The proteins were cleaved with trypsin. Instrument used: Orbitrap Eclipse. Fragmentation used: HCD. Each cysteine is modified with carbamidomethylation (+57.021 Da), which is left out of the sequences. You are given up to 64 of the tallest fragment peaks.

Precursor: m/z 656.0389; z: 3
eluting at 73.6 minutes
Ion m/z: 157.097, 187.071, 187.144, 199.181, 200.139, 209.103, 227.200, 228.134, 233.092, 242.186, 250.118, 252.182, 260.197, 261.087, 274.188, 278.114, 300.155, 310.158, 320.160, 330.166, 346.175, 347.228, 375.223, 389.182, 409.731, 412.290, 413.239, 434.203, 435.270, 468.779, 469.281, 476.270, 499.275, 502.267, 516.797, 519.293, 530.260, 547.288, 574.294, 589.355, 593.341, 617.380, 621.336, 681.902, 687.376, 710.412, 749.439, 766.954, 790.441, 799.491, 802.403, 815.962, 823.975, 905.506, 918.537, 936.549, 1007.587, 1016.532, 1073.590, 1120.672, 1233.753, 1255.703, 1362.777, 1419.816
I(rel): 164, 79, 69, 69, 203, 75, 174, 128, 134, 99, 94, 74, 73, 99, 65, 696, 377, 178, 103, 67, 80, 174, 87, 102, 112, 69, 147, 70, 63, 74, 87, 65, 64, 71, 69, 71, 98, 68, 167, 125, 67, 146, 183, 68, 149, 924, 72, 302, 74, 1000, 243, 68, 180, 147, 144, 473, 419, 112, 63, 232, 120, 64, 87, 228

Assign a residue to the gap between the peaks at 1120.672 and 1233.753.
Gap: 113.081 | Match: leucine or isoleucine (L/I) | Residue mass: 113.084

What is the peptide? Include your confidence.
* GVYNIGELLAHPILESLK (confident)

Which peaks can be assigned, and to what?
y2 260.197, y3 347.228, y4 476.270, y5 589.355, y7 799.491, y8 936.549, y8²⁺ 468.779, y9 1007.587, y10 1120.672, y11 1233.753, y11²⁺ 617.380, y12²⁺ 681.902, y13 1419.816, y13²⁺ 710.412, y14²⁺ 766.954, y15²⁺ 823.975, y16²⁺ 905.506, b2 157.097, b3 320.160, b4 434.203, b5 547.288, y2-H2O 242.186, y8-H2O 918.537, b5-NH3 530.260, a5 519.293, int(GE) 187.071, int(NI-CO) 200.139, int(AH) 209.103, int(NI) 228.134, int(YN-CO) 250.118, int(YN) 278.114, int(IGE) 300.155, int(LES) 330.166, int(IGEL) 413.239, int(LLAH) 435.270, y8²⁺ 13C 469.281

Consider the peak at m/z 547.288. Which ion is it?
That's b5 at m/z 547.288, in other words the first 5 residues (GVYNI), charge 1+.